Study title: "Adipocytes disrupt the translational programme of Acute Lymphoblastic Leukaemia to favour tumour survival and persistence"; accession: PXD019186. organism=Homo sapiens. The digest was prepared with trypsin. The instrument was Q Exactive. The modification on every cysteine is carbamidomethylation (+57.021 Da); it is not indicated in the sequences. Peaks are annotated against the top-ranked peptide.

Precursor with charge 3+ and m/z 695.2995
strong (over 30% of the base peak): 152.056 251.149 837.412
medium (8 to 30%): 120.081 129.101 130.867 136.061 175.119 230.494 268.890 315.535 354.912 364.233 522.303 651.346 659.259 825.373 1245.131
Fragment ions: {"imm. F": 120.081, "y1": 175.119, "b2": 251.149, "b3": 364.233, "y4": 522.303, "y5": 651.346, "y7": 837.412}
Sequence: IHLLDDDES(+79.97)EGEEFTVR
Probability: 90%
Chemical formula: C85H131N22O37P
Backbone bonds with an ion: 6 of 16
Taxon: Homo sapiens
Observed mass: 2082.877 Da
Peptide ends: one end was not made by the enzyme
Order not shown by the fragments: I1-H2, L4-E10, G11-E12, F14-V16